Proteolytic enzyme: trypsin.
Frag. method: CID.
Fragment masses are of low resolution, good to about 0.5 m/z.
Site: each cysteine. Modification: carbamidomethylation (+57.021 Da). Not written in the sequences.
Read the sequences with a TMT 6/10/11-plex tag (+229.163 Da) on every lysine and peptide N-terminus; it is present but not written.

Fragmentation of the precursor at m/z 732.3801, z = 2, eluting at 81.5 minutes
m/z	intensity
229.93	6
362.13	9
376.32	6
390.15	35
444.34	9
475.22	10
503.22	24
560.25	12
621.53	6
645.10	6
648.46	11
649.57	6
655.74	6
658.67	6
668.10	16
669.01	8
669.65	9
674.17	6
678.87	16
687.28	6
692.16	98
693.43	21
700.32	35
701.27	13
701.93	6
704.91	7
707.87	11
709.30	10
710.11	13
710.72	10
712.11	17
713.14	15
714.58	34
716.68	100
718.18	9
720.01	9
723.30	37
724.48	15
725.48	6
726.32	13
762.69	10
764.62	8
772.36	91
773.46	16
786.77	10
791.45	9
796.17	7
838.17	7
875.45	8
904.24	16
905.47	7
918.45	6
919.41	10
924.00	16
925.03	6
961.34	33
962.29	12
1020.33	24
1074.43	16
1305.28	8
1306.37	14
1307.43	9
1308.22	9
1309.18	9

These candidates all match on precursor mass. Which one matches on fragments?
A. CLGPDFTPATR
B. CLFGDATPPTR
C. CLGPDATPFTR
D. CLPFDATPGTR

It's A: CLGPDFTPATR. Count the b and y ions that match: 11 for A, 5 for B, 9 for C and 4 for D.

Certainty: 99%
Ions assigned:
* 444.34 = y4
* 692.16 = y6
* 904.24 = y8
* 961.34 = y9
* 1074.43 = y10
* 390.15 = b1
* 503.22 = b2
* 560.25 = b3
* 772.36 = b5
* 919.41 = b6
* 1020.33 = b7
* 674.17 = y6-H2O
* 362.13 = a1
* 475.22 = a2
* 723.30 = p-H2O(2+)
* 773.46 = b5 13C
* 962.29 = y9 13C